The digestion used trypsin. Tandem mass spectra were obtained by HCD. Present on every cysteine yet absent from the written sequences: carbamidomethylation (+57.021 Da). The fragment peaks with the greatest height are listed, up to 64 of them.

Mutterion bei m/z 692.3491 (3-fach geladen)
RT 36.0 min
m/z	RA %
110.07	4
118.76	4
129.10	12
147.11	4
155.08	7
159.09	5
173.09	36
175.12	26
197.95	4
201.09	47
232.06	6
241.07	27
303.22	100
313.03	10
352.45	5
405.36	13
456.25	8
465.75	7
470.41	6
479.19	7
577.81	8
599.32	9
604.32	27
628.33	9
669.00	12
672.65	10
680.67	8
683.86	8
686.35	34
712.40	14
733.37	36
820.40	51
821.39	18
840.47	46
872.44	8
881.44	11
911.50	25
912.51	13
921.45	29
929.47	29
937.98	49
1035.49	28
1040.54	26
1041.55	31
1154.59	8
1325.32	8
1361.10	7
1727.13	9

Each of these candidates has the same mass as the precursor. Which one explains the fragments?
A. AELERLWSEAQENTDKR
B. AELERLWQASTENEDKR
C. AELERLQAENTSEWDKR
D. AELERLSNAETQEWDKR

C
Matches among the b and y ions: 7 for A, 7 for B, 18 for C and 9 for D.

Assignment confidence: 0.99
Annotated peaks: 175.12 [y1]; 303.22 [y2]; 604.32 [y4]; 733.37 [y5]; 820.40 [y6]; 921.45 [y7]; 1035.49 [y8]; 881.44 [y14^2+]; 937.98 [y15^2+]; 201.09 [b2]; 599.32 [b5]; 712.40 [b6]; 840.47 [b7]; 911.50 [b8]; 456.25 [b8^2+]; 1040.54 [b9]; 1154.59 [b10]; 577.81 [b10^2+]; 628.33 [b11^2+]; 872.44 [y14-H2O^2+]; 929.47 [y15-NH3^2+]; 173.09 [a2]; 686.35 [precursor-H2O^3+]; 159.09 [imm. W]; 1041.55 [b9 isotope]